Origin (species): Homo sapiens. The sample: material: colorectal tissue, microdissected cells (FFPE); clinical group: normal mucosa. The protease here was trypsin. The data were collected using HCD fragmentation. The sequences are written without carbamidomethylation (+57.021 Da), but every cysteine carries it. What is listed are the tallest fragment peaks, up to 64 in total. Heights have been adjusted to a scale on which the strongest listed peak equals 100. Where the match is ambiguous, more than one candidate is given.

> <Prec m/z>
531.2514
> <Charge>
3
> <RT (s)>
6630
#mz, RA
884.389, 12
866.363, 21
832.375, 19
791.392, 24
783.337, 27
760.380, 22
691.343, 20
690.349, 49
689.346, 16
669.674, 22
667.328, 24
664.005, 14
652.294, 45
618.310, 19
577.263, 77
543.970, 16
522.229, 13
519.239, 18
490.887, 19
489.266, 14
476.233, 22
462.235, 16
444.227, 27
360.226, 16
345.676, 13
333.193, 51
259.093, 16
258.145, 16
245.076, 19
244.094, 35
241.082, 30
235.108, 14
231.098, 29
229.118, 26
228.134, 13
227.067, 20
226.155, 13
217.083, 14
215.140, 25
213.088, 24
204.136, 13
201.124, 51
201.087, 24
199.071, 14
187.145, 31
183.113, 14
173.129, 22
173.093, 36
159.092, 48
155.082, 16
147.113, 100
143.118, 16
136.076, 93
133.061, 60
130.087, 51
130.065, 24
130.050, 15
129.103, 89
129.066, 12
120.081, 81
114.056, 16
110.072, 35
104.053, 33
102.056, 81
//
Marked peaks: {"y1": 147.113, "y1-H2O": 129.103, "a1": 102.056, "y4": 577.263, "y1-NH3": 130.087, "y2": 333.193, "y5": 690.349, "imm. W": 159.092, "b6-H2O": 652.294, "imm. M": 104.053, "b2-H2O": 241.082, "a2": 231.098, "y3-H2O": 444.227, "b7-H2O": 783.337, "y11^2+": 667.328, "y6": 791.392, "b2": 259.093, "y3": 462.235, "y5^2+": 345.676, "b8-H2O": 884.389}
Top hit: EEGPKEMTLDEWK
Confidence: almost certain
Other possibilities: none
Formula: C69H106N16O25S
Theoretical neutral mass: 1590.7236 Da
Precursor error: +5.5 ppm
Species: Homo sapiens
Observed mass: 1590.732 Da
Residues the ladder does not order: G3-M7